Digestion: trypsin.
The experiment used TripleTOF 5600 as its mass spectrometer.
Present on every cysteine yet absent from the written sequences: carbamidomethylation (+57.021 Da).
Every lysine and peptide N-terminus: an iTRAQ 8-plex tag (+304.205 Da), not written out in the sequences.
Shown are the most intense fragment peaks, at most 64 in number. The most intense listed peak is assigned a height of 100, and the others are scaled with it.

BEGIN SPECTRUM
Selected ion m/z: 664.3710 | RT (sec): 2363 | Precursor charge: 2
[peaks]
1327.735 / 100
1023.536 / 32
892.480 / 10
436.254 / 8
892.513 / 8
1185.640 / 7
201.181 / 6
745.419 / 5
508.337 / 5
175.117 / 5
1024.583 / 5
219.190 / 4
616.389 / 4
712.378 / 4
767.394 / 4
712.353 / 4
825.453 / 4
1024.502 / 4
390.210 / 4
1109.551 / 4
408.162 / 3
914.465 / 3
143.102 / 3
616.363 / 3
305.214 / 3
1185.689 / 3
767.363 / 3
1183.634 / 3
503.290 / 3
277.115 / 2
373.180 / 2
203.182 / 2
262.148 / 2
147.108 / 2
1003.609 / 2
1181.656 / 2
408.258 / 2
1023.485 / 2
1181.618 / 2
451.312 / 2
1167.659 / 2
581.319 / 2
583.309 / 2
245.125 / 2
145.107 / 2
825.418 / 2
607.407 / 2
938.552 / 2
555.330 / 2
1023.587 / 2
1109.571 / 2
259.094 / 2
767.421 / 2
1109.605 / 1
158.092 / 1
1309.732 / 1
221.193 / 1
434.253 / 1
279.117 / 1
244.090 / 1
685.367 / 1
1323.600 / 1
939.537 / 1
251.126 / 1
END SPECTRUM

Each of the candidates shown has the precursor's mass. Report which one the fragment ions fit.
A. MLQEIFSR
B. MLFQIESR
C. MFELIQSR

C, which is MFELIQSR.

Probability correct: 99%
Explained peaks: y1-NH3 158.092, y1 175.117, y2-NH3 245.125, y2 262.148, y3-NH3 373.180, y3 390.210, a1 408.258, b1 436.254, y4 503.290, a2 555.330, y5 616.389, b3 712.353, y6 745.419, b4 825.453, y7 892.480, parent 1327.735